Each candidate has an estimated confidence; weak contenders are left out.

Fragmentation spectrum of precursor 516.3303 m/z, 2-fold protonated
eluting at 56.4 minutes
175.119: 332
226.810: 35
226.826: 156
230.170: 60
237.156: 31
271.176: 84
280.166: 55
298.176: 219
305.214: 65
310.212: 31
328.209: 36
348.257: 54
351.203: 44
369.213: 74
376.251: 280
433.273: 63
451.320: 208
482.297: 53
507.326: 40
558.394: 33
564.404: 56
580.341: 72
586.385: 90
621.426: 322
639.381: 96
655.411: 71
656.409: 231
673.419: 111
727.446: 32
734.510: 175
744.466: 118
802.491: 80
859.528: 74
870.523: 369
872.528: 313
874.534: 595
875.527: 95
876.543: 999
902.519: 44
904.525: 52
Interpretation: (tmtpro)-APLSALR
How sure: high, 95%
Modifications: a TMTpro tag on the N-terminus; Elemental formula: C40[13C]7H83N11[15N]2O12; Precursor mass error: +0.1 ppm; Explained intensity: 32%; Bond coverage: 4 of 6; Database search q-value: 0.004; Neutral mass: 1030.646 Da; Order taken from the database: P2-L3, A5-L6
Annotated peaks:
175.119: 332 y1
226.810: 35 unassigned
226.826: 156 unassigned
230.170: 60 unassigned
237.156: 31 unassigned
271.176: 84 y2-NH3
280.166: 55 int(PLS-H2O)
298.176: 219 int(PLS)
305.214: 65 tag ion
310.212: 31 unassigned
328.209: 36 unassigned
348.257: 54 a1
351.203: 44 unassigned
369.213: 74 int(PLSA)
376.251: 280 b1
433.273: 63 unassigned
451.320: 208 unassigned
482.297: 53 int(PLSAL)
507.326: 40 prec-H2O²⁺
558.394: 33 a3
564.404: 56 unassigned
580.341: 72 unassigned
586.385: 90 b3
621.426: 322 unassigned
639.381: 96 y6-NH3
655.411: 71 b4-H2O
656.409: 231 y6
673.419: 111 b4
727.446: 32 unassigned
734.510: 175 unassigned
744.466: 118 unassigned
802.491: 80 unassigned
859.528: 74 unassigned
870.523: 369 unassigned
872.528: 313 unassigned
874.534: 595 unassigned
875.527: 95 unassigned
876.543: 999 unassigned
902.519: 44 unassigned
904.525: 52 unassigned

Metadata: Digestion: trypsin. Instrument of acquisition: Orbitrap Fusion Lumos.